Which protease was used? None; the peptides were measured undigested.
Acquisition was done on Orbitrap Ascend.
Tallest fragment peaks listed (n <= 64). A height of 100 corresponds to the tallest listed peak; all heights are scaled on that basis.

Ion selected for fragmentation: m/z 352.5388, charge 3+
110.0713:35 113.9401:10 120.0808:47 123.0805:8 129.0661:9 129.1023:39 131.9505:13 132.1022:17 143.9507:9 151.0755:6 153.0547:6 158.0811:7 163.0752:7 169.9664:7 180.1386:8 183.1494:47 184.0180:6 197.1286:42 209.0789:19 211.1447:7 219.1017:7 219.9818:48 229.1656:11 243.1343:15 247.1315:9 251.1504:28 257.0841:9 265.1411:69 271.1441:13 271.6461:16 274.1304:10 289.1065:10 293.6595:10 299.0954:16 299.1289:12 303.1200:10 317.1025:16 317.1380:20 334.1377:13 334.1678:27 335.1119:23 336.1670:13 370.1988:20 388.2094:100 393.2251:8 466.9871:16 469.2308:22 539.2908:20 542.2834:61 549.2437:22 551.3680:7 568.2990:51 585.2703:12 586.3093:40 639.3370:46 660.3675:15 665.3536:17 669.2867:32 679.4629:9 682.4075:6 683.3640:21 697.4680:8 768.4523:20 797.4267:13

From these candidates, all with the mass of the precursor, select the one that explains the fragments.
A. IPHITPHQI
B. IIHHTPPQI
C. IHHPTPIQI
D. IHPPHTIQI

C, which is IHHPTPIQI.

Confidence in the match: 0.99
Fragment matches:
110.07  imm(H)
132.10  y1
243.13  b4 2+
251.15  b2
293.66  b5 2+
336.17  int HPT
370.20  b3-H2O
388.21  b3
568.30  b5-H2O
586.31  b5
665.35  b6-H2O
683.36  b6